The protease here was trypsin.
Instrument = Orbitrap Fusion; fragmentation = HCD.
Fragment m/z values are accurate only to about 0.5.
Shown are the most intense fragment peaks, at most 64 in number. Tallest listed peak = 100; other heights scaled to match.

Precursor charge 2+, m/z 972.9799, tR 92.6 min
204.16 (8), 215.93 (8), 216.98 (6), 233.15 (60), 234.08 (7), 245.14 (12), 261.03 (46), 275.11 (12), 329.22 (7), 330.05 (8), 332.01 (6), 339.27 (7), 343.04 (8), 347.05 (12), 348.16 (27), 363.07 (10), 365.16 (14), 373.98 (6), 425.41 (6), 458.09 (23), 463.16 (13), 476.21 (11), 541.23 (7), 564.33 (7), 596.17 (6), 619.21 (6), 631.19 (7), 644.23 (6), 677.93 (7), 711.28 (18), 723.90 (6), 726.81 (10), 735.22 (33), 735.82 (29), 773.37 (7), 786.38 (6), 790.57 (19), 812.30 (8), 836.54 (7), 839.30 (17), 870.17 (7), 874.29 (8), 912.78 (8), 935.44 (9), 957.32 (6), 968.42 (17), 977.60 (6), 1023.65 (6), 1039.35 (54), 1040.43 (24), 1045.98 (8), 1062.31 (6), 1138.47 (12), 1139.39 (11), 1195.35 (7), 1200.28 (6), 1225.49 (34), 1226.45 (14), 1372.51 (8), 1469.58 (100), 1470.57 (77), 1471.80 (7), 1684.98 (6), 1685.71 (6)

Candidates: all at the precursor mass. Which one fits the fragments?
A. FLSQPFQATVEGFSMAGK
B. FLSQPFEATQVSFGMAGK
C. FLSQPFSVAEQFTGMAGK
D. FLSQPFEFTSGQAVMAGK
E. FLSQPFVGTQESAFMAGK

C = FLSQPFSVAEQFTGMAGK. Counting the matched b and y ions gives 11 for A, 11 for B, 18 for C, 10 for D and 13 for E.

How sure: firm, 99%
Labelled peaks: 1469.58: y14, 1470.57: y14 M+1, 233.15: a2, 1039.35: y10, 261.03: b2, 1225.49: y12, 735.22: y14^2, 348.16: b3, 1040.43: y10 M+1, 458.09: b4-H2O, 711.28: y7, 968.42: y9, 839.30: y8, 1226.45: y12 M+1, 463.16: y5, 275.11: y3, 1138.47: y11, 476.21: b4, 204.16: y2, 1372.51: y13, 330.05: b3-H2O, 564.33: y6, 677.93: y13-H2O^2, 977.60: b9